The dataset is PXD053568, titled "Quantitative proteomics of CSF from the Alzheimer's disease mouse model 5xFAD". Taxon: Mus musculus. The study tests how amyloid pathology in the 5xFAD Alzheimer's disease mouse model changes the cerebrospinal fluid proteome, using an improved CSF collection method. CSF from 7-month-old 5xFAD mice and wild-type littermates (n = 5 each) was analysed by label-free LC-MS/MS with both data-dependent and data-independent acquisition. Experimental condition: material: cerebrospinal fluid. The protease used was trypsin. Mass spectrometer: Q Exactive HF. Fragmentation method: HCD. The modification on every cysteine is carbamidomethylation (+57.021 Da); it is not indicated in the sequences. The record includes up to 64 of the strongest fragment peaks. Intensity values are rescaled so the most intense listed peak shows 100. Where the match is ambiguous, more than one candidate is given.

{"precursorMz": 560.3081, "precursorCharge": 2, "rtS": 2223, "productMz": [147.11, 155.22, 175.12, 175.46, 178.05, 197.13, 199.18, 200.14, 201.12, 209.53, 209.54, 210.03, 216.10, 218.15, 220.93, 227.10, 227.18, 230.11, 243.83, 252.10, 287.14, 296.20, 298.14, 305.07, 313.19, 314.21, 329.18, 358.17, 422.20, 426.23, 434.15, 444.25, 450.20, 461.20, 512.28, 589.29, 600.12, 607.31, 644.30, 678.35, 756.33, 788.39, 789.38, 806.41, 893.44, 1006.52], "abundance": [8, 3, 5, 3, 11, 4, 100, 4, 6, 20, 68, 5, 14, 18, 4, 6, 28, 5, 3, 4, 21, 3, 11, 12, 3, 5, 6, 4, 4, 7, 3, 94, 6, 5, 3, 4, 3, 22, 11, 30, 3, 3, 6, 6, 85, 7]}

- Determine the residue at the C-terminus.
  K, lysine.

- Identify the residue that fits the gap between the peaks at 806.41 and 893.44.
  Here the gap is 87.03, a match for serine (S) with its residue mass of 87.03.

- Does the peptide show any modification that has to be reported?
  No modifications to list.

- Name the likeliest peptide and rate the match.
  IISQAYPEAK [0.99]

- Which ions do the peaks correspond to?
  147.11 = y1; 199.18 = a2; 200.14 = y2-18; 201.12 = y2-17; 216.10 = int SQ; 218.15 = y2; 227.10 = int PE; 227.18 = b2; 287.14 = int SQA; 296.20 = b3-18; 298.14 = int PEA; 314.21 = b3; 329.18 = y3-18; 426.23 = y4-18; 444.25 = y4; 450.20 = int SQAY; 461.20 = int AYPE; 589.29 = y5-18; 607.31 = y5; 678.35 = y6; 788.39 = y7-18; 789.38 = y7-17; 806.41 = y7; 893.44 = y8; 1006.52 = y9

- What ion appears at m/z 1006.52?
  Assignment for m/z 1006.52: y9, i.e. the last 9 residues (ISQAYPEAK), charge 1+.

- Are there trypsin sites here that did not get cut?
  Count: 0.